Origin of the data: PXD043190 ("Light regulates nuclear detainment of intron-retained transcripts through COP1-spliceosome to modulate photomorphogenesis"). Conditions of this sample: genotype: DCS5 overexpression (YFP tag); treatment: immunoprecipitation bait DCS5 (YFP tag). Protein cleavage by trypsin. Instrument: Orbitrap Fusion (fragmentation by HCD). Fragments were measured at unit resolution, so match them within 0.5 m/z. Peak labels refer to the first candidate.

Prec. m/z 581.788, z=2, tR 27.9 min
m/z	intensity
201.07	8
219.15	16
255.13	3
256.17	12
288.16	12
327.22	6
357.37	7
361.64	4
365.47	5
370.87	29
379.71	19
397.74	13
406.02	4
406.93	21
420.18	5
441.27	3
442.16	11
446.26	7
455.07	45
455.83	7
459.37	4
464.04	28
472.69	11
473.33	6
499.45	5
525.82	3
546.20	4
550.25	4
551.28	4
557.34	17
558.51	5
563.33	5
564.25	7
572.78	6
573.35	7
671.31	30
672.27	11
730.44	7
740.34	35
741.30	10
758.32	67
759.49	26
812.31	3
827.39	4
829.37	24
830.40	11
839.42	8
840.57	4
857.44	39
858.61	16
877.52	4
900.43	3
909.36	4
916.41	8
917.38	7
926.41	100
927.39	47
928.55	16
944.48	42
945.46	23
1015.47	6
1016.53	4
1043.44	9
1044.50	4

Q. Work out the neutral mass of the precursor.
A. 1161.561 Da; that is (m/z − 1.00728) times 2.

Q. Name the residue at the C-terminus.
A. Threonine (T).

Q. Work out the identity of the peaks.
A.
201.07	y2-H2O
219.15	y2
256.17	b2
288.16	y3-H2O
327.22	b3
379.71	b7^2+
442.16	b4
557.34	b5
558.51	b5 M+1
572.78	prec-H2O^2+
671.31	b6
672.27	b6 M+1
730.44	a7
740.34	b7-H2O
758.32	b7
759.49	b7 M+1
839.42	b8-H2O
840.57	b8-H2O M+1
857.44	b8
858.61	b8 M+1
916.41	a9
926.41	b9-H2O
927.39	b9-H2O M+1
944.48	b9
945.46	b9 M+1
1043.44	b10
1044.50	b10 M+1

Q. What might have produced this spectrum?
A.
1. RVADDNSVSVT | 99%